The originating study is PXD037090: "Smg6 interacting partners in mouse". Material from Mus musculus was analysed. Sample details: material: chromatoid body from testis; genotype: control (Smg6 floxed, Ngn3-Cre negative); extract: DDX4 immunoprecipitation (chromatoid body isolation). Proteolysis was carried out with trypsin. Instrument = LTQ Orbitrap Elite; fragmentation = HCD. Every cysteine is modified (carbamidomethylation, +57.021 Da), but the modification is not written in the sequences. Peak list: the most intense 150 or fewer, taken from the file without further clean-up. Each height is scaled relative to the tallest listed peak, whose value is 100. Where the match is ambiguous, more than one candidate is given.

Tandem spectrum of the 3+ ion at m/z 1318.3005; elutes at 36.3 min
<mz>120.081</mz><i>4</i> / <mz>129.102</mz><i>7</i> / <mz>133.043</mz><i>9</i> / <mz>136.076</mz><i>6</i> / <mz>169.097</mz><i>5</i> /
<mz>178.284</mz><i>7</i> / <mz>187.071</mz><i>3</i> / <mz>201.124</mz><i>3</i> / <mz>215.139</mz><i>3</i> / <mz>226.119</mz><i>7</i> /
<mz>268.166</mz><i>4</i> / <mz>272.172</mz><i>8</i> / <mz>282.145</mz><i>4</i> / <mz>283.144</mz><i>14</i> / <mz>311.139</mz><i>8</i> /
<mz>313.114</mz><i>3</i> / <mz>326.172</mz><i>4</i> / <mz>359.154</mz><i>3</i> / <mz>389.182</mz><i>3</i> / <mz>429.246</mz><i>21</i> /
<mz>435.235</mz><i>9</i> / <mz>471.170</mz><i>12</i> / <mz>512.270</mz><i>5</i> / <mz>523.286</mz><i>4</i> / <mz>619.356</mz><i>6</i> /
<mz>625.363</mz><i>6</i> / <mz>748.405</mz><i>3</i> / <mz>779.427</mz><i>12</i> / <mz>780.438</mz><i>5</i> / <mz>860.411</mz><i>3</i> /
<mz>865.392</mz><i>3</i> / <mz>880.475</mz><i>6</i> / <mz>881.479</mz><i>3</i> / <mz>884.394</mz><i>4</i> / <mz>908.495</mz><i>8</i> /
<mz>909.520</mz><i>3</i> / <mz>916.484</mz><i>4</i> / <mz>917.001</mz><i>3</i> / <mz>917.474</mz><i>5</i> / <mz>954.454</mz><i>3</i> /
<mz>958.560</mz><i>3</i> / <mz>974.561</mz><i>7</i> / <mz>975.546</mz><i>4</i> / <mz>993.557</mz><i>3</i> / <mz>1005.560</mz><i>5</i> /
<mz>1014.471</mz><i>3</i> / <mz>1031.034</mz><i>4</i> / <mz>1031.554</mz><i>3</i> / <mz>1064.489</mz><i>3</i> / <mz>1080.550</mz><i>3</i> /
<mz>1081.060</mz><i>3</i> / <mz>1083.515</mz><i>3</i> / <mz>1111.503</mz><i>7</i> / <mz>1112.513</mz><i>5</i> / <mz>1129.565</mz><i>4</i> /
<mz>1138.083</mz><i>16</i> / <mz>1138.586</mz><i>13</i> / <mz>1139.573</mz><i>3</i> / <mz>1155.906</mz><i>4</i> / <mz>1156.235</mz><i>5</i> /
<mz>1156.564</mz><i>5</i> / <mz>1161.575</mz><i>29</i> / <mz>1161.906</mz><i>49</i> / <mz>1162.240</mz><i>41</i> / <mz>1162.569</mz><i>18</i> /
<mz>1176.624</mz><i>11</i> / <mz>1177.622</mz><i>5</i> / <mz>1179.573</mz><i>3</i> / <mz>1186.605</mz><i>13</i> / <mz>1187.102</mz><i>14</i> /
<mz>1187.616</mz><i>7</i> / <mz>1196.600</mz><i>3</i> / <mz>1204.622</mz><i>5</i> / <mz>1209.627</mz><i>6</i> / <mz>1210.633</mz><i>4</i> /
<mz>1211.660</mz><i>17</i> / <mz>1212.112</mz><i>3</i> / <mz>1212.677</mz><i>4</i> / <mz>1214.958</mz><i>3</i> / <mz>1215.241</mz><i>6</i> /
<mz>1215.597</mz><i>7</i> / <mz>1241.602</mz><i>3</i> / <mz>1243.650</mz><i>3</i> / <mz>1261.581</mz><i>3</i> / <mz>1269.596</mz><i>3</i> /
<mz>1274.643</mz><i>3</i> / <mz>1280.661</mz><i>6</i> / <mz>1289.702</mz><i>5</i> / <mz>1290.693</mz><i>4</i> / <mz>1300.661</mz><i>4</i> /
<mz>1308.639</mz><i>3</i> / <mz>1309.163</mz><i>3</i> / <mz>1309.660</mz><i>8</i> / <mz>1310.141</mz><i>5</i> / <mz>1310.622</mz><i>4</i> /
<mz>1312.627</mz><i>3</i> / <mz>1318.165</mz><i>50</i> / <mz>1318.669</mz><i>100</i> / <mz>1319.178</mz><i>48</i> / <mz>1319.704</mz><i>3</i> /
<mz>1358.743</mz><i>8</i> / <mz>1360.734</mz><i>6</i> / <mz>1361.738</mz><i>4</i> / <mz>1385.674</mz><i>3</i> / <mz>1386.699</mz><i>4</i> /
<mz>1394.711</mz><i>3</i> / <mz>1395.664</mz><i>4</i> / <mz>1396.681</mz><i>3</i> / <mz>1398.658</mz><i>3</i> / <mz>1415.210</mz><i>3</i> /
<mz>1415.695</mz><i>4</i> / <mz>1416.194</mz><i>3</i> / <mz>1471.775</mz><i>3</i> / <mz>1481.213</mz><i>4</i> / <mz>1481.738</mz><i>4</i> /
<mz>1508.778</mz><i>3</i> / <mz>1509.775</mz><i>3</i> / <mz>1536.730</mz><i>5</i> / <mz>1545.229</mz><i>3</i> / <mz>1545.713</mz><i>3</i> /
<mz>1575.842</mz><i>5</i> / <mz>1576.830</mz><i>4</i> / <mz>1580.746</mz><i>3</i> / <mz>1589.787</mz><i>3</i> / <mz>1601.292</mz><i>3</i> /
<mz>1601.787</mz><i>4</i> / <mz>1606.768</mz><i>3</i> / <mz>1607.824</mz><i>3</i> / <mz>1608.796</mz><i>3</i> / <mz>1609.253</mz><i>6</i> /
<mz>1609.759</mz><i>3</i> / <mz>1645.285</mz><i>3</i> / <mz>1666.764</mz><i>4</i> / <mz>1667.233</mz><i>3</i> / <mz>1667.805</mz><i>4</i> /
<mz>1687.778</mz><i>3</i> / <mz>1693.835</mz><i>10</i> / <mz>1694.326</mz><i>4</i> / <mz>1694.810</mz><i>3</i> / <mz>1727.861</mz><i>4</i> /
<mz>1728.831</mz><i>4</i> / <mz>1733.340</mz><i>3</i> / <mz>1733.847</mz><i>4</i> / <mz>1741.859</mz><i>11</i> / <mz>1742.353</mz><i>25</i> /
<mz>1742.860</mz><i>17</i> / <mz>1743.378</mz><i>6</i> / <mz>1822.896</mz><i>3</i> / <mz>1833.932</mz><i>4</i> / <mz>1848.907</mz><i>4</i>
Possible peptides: {"FYCPPSLQMDDNLPDVNDKQSQAISDLLEAIYPR": 0.90}
Formula: C173H266N44O58S2
Precursor mass error: +3.5 ppm
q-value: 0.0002
Protein's organism: Mus musculus
Annotated peaks: 1161.906: y(31)+++ 13C, 1162.240: y(31)+++ 13C2, 1161.575: y(31)+++, 1742.353: y(31)++ 13C, 1162.569: y(31)+++ 13C3, 1742.860: y(31)++ 13C2, 1138.083: y(20)++, 1187.102: y(21)++ 13C, 283.144: a(2), 1186.605: y(21)++, 1138.586: y(20)++ 13C, 471.170: b(3), 1741.859: y(31)++, 1176.624: y(10), 133.043: imm. C(cam), 435.235: y(3), 272.172: y(2), 311.139: b(2), 974.561: y(8), 619.356: y(5), 1360.734: y(12), 136.076: imm. Y, 1575.842: y(14), 1289.702: y(11), 1177.622: y(10) 13C, 1129.565: y(20)-NH3++, 120.081: imm. F, 326.172: int. LPD, 1601.787: y(28)++ 13C, 1361.738: y(12) 13C, 1733.847: y(31)-NH3++ 13C, 1031.034: y(18)++, 523.286: int. PPSLQ, 282.145: int. PPS, 1601.292: y(28)++, 1471.775: y(13)-NH3, 1733.340: y(31)-NH3++, 1312.627: prec-NH3+++, 865.392: b(7), 748.405: y(6), 1415.210: y(25)++